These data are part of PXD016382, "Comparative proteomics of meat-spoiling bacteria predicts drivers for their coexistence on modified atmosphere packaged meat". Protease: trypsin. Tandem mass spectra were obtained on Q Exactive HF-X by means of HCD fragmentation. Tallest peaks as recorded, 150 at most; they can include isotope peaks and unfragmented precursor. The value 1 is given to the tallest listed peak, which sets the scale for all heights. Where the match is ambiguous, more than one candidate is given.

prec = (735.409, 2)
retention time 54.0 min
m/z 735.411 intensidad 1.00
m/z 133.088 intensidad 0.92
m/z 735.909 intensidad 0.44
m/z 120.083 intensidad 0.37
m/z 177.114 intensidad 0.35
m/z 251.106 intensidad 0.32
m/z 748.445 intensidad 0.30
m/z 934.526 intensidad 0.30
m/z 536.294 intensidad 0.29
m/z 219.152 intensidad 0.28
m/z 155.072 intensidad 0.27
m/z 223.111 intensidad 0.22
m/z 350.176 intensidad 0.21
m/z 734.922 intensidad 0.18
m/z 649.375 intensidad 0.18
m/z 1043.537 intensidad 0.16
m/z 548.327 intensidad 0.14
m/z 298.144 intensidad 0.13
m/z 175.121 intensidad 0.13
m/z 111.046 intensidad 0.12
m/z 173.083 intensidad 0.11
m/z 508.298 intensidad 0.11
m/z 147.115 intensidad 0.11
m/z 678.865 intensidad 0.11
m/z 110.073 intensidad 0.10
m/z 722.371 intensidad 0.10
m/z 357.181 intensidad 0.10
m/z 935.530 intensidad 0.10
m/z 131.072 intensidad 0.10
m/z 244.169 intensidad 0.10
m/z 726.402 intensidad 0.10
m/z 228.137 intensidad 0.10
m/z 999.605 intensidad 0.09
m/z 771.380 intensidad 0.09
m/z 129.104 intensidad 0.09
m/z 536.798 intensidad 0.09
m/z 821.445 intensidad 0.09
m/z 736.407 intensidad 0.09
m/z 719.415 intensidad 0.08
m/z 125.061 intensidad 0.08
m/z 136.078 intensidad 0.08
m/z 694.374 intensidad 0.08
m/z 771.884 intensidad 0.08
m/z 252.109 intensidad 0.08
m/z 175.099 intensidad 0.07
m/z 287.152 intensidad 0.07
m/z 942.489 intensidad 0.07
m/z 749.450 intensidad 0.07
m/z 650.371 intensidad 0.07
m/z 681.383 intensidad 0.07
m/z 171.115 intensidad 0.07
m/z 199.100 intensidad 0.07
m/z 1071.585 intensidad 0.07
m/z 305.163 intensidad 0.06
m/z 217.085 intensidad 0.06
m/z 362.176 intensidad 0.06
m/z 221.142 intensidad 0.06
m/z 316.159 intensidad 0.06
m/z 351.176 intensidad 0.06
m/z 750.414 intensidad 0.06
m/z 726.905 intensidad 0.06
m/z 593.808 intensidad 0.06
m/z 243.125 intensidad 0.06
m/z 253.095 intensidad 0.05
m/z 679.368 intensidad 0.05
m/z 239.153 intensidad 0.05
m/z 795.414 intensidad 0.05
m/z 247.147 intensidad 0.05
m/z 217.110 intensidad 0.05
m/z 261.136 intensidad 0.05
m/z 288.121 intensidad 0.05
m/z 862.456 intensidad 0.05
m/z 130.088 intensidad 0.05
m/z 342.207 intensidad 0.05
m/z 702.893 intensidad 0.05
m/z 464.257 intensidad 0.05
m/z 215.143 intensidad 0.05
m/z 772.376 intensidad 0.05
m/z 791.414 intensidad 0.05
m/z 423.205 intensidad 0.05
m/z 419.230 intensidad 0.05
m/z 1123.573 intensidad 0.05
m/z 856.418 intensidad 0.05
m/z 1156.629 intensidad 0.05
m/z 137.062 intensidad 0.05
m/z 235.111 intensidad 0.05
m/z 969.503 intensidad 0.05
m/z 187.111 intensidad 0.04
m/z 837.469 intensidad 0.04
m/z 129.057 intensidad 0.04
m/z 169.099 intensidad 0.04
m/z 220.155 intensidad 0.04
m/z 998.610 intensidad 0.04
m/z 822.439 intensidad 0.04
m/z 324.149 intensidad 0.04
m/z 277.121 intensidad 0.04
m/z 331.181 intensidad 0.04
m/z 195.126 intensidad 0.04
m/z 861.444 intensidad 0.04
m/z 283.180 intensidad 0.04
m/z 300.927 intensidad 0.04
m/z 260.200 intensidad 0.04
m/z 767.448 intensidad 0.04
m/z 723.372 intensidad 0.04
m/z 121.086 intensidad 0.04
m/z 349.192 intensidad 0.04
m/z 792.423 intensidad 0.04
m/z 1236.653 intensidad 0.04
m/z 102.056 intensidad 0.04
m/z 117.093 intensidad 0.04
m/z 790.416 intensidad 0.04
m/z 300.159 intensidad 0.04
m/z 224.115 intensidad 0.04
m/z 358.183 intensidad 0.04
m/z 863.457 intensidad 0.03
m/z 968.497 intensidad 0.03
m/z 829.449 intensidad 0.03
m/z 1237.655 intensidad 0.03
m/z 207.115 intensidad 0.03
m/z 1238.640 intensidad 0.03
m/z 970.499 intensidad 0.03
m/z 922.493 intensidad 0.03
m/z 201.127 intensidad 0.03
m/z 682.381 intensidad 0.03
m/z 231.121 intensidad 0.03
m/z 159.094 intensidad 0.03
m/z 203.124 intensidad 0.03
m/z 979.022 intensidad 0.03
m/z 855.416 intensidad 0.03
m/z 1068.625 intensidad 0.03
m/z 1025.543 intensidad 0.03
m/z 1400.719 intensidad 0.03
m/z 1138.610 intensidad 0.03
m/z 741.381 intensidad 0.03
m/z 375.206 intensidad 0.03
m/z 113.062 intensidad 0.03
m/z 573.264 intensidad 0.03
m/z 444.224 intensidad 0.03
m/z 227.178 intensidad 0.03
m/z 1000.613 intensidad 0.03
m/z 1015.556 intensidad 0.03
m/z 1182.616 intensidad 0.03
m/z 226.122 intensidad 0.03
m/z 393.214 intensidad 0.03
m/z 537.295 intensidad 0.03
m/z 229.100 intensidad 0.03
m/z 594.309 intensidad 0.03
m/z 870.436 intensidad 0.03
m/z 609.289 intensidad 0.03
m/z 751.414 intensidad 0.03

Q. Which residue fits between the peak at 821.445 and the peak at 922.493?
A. Observed difference: 101.048. Matching residue: threonine (T). Residue mass: 101.048.

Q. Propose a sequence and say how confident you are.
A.
1) IGLDHWVTPYLR, probability 99%

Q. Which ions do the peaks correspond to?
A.
| m/z | ion |
|---|---|
| 110.073 | immonium H |
| 136.078 | immonium Y |
| 159.094 | immonium W |
| 171.115 | b2+ |
| 175.121 | y1+ |
| 362.176 | TPY internal |
| 423.205 | GLDH internal |
| 536.294 | y8++ |
| 536.798 | y8++ iso1 |
| 537.295 | y8++ iso2 |
| 548.327 | y4+ |
| 593.808 | y9++ |
| 594.309 | y9++ iso1 |
| 649.375 | y5+ |
| 678.865 | y11++ |
| 679.368 | y11++ iso1 |
| 694.374 | a6+ |
| 722.371 | b6+ |
| 723.372 | b6+ iso1 |
| 726.402 | precursor-H2O++ |
| 726.905 | precursor-H2O++ iso1 |
| 735.411 | precursor++ |
| 735.909 | precursor++ iso1 |
| 736.407 | precursor++ iso2 |
| 748.445 | y6+ |
| 749.450 | y6+ iso1 |
| 821.445 | b7+ |
| 922.493 | b8+ |
| 934.526 | y7+ |
| 935.530 | y7+ iso1 |
| 1071.585 | y8+ |
| 1182.616 | b10+ |
Probable second peptide in the scan: VSEITFTMVGYPK/2 at m/z 736.39, with y1+ 147.115, b2+ 187.111, y2+ 244.169, y4+ 464.257, y7+ 795.414, y8+ 942.489, y9+ 1043.537, y10+ 1156.629